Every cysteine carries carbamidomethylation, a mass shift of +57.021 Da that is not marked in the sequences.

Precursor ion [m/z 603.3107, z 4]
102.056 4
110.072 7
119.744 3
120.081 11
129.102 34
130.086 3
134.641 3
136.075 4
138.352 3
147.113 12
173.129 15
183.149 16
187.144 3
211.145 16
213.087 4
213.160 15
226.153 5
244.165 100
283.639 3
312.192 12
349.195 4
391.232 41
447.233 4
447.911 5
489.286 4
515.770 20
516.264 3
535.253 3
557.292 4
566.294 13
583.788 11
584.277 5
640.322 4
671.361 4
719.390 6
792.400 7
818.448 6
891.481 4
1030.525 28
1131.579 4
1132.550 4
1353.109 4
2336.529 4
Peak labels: 102.06: Imm-E, 110.07: Imm-H, 173.13: a2, 312.19: b3-NH3, 447.91: y11^3, 489.29: y3, 515.77: y8^2, 535.25: b10^2, 557.29: y9-H2O^2, 566.29: y9^2, 583.79: b11^2, 640.32: b12^2, 671.36: y11^2, 719.39: y5, 818.45: y6, 1030.53: y8, 1131.58: y9
Candidates:
#1 SLKHCVSAGEPITPDVTEKWR	90%
Mods: only the fixed ones | Elemental formula: C105H168N30O33S | Calculated monoisotopic mass: 2409.2111 Da | Intensity explained: 32% | From protein: Acyl-coenzyme A synthetase ACSM3, mitochondrial (ACSM3, Q53FZ2) | Protein positions: 345-365 | Protein's organism: Homo sapiens | Neutral mass: 2409.214 Da

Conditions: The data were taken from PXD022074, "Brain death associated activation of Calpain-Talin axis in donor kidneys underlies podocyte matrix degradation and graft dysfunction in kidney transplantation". Derived from Homo sapiens. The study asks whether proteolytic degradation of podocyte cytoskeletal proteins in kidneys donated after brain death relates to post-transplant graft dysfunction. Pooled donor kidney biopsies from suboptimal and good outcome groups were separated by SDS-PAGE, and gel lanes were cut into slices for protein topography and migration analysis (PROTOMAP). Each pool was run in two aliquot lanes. Recorded for this sample: run type: fraction series; material: kidney cortex biopsy, pooled; fraction: gel slice 12. Peptides were generated by digestion with trypsin. Acquisition instrument: Q Exactive HF.